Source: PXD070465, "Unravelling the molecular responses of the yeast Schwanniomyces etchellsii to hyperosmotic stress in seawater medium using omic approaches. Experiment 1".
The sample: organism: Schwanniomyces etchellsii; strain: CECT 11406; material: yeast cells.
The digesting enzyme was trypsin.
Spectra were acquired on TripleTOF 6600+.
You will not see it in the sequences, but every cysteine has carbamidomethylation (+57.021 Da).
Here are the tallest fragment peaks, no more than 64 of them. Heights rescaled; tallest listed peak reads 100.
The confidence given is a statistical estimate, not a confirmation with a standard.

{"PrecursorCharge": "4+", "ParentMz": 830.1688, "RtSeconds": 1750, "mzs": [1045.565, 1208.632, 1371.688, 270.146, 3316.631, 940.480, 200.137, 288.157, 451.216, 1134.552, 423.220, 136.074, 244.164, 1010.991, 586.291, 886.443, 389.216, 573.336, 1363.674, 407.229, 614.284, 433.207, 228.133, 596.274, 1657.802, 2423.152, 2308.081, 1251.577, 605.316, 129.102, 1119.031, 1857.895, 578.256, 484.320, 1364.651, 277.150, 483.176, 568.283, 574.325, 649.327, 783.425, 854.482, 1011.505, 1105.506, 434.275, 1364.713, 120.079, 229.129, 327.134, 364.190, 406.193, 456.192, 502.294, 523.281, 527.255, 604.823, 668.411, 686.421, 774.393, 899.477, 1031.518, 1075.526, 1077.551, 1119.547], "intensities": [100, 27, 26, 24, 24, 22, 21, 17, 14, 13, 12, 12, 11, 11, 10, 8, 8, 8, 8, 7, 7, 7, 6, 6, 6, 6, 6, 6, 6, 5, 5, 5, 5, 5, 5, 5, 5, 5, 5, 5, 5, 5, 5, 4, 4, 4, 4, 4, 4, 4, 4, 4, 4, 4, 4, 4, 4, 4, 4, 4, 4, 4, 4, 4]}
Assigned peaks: 120.079 (immonium F) | 129.102 (y1-H2O) | 136.074 (immonium Y) | 200.137 (a2) | 228.133 (b2) | 244.164 (y2) | 364.190 (internal YSI) | 407.229 (y3) | 484.320 (b4) | 668.411 (b6) | 774.393 (b14^2) | 940.480 (y8) | 1010.991 (y18^2) | 1075.526 (y19^2) | 1077.551 (y9) | 1119.031 (y20^2) | 1134.552 (y10) | 1363.674 (y13) | 1657.802 (y15) | 1857.895 (y17) | 2308.081 (y21) | 2423.152 (y22)
Match: NIKKPSQVDASEYSIFFASAGHGTLFDYPK 99%
Calculated monoisotopic mass: 3316.6404 Da
Backbone bonds with an ion: 17 of 29
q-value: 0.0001
Probable co-eluting peptide: SSIYYPDFIALNQK, charge 2, m/z 829.92; its peaks: 288.157 (b3) | 389.216 (y3) | 451.216 (b4) | 573.336 (y5) | 614.284 (b5) | 686.421 (y6) | 1045.565 (y9) | 1208.632 (y10) | 1371.688 (y11)